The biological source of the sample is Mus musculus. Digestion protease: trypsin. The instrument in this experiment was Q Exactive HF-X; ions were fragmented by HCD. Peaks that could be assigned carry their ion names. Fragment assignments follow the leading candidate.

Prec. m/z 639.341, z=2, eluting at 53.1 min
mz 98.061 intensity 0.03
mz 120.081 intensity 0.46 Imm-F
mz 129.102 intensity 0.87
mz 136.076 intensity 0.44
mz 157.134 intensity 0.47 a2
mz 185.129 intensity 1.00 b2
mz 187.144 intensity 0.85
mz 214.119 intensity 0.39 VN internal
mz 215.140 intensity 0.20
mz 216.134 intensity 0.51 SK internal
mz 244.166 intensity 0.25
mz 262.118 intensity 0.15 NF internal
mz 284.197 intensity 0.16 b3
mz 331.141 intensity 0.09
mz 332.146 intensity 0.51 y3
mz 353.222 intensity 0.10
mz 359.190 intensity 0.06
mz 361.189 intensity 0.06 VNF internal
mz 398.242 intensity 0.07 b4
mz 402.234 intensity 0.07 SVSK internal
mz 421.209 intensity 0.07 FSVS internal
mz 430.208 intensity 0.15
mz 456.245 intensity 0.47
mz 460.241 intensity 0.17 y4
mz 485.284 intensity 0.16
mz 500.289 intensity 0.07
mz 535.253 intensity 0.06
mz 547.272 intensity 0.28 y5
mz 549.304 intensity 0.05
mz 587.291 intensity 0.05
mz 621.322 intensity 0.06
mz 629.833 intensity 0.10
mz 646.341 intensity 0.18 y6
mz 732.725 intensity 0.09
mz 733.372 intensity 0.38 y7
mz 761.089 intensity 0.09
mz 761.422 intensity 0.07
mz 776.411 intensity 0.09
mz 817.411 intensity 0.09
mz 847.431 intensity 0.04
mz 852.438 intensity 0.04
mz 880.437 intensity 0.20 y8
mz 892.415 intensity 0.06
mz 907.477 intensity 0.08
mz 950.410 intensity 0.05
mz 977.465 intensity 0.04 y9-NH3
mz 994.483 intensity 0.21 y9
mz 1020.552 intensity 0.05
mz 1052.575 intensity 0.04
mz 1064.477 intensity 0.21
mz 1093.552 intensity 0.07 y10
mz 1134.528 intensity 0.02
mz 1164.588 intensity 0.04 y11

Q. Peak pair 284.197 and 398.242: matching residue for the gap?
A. The difference is 114.045, which corresponds to asparagine (N), residue mass 114.043.

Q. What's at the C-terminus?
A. E = glutamate.

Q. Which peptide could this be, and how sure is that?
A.
1. LAVNFSVSKPSE, firm, 99%

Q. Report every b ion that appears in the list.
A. b2, b3 and b4.

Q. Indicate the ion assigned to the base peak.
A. What appears at m/z 185.129 is b2, namely the first 2 residues (LA), charge 1+.

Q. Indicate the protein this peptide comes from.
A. 5'-3' exoribonuclease 1 (Xrn1, P97789), residues 1708 to 1719.